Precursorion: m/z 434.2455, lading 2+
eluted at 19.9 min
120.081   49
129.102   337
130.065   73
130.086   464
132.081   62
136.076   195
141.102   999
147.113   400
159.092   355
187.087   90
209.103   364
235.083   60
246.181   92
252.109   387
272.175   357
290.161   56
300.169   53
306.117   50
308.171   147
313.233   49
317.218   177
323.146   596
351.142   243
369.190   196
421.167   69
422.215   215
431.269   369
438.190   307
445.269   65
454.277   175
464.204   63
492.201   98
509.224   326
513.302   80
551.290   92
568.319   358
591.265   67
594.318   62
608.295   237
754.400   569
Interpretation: IWNHAVK
Match probability: 0.99
Competing matches: none in contention
Precursor error: +0.2 ppm; Explained intensity: 58%; Bond coverage: 6 of 6; Species: Plasmodium falciparum; Order taken from the database: none
Marked peaks: 323.146 -> int(NHA), 754.400 -> y6, 130.086 -> y1-NH3, 147.113 -> y1, 568.319 -> y5, 272.175 -> a2, 159.092 -> Imm-W, 129.102 -> y1-H2O, 509.224 -> int(WNHA), 438.190 -> int(WNH), 422.215 -> int(NHAV), 369.190 -> y6-NH3²⁺, 317.218 -> y3, 454.277 -> y4, 308.171 -> int(HAV), 246.181 -> y2, 551.290 -> y5-NH3, 300.169 -> b2

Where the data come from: Organism: Plasmodium falciparum 3D7. The study characterises PTP7 (PF3D7_0301700), an exported Plasmodium falciparum protein at the Maurer's clefts involved in trafficking the virulence protein EMP1 to the red blood cell surface. GFP-tagged PTP7 was immunoprecipitated from infected red blood cell lysates with GFP-Trap and co-purifying proteins were identified by LC-MS/MS. Sample details: material: infected red blood cells, mid-trophozoite stage; genotype: PTP7-GFP endogenous tag; treatment: GFP-Trap pull-down of PTP7-GFP; time: mid-trophozoite stage; medium: RPMI 1640 with human serum and AlbuMAX II, human red blood cells; extract: co-immunoprecipitation eluate (GFP-Trap). Digestion protease: trypsin. Instrument used: Q Exactive HF.